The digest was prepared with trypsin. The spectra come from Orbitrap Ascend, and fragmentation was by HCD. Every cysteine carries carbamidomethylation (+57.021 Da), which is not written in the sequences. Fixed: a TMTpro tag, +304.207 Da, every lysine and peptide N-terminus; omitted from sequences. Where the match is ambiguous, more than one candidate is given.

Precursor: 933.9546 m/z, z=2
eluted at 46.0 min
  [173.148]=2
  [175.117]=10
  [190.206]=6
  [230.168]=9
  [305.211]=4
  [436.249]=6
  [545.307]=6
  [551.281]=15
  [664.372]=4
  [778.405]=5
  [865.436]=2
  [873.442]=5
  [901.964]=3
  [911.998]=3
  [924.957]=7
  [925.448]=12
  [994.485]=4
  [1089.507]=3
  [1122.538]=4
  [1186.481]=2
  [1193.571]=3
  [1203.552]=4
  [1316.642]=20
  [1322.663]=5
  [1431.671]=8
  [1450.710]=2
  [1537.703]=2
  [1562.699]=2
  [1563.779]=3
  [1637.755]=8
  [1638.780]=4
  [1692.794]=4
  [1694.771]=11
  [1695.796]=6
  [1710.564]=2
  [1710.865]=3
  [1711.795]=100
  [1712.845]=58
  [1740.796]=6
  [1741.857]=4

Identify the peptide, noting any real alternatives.
MDLNSEQAEQLER (prob. 99%)

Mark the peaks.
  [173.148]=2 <n/a>
  [175.117]=10 <y1>
  [190.206]=6 <n/a>
  [230.168]=9 <n/a>
  [305.211]=4 <cleaved tag>
  [436.249]=6 <b1>
  [545.307]=6 <y4>
  [551.281]=15 <b2>
  [664.372]=4 <b3>
  [778.405]=5 <b4>
  [865.436]=2 <b5>
  [873.442]=5 <y7>
  [901.964]=3 <n/a>
  [911.998]=3 <n/a>
  [924.957]=7 <p-H2O²⁺>
  [925.448]=12 <p-NH3²⁺>
  [994.485]=4 <b6>
  [1089.507]=3 <y9>
  [1122.538]=4 <b7>
  [1186.481]=2 <n/a>
  [1193.571]=3 <b8>
  [1203.552]=4 <y10>
  [1316.642]=20 <y11>
  [1322.663]=5 <n/a>
  [1431.671]=8 <y12>
  [1450.710]=2 <n/a>
  [1537.703]=2 <n/a>
  [1562.699]=2 <n/a>
  [1563.779]=3 <b11>
  [1637.755]=8 <n/a>
  [1638.780]=4 <n/a>
  [1692.794]=4 <b12>
  [1694.771]=11 <n/a>
  [1695.796]=6 <n/a>
  [1710.564]=2 <n/a>
  [1710.865]=3 <n/a>
  [1711.795]=100 <n/a>
  [1712.845]=58 <n/a>
  [1740.796]=6 <n/a>
  [1741.857]=4 <n/a>

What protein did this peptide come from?
Protein FAM98B (FAM98B, Q52LJ0, Homo sapiens), residues 197 to 209.